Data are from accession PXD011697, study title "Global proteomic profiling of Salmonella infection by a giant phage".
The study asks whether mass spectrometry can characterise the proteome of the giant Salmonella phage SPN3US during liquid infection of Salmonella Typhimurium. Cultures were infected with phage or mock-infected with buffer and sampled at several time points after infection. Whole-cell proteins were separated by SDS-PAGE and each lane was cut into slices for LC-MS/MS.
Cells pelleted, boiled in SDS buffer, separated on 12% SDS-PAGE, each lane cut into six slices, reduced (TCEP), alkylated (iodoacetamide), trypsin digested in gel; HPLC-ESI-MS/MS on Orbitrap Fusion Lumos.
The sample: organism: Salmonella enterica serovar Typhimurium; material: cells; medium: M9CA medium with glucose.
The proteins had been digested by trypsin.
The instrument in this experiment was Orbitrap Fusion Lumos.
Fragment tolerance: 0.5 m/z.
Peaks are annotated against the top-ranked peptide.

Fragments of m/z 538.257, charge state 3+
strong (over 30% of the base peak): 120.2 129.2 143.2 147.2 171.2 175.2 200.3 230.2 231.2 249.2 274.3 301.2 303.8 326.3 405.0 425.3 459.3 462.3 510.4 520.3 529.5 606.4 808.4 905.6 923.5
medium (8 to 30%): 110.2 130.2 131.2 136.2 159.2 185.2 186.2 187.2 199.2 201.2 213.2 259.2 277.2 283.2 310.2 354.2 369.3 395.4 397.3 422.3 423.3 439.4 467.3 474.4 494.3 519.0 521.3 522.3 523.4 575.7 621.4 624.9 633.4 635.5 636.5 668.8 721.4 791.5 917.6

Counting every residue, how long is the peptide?
Its length is 13 residues.

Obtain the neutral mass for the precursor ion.
With 1.00728 as the proton mass, (m/z − 1.00728) × 3 = 1611.749 Da.

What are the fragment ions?
y1 +R at 175.2; y2 +V at 274.3; y3 +K(+57.02) at 459.3; y3++ at 230.2; y4 +F at 606.4; y4++ at 303.8; y5 +D at 721.4; y6 +S at 808.4; y6++ at 405.0; y7 +D at 923.5; y7++ at 462.3; y8++ +L at 519.0; y9++ +N at 575.7; y10++ +D at 633.4; y11++ +A at 668.8; b2 +EF at 277.2; b2-H2O at 259.2; a2 at 249.2; immonium F at 120.2

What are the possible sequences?
1. EFADNLDSDFK(+57.02)VR - 0.90

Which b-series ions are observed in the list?
b2.

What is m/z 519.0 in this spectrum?
The m/z 519.0 peak is y8++, meaning the last 8 residues (LDSDFKVR), charge 2+.

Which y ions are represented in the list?
y1, y2, y3, y4, y5, y6, y7, y8, y9, y10 and y11.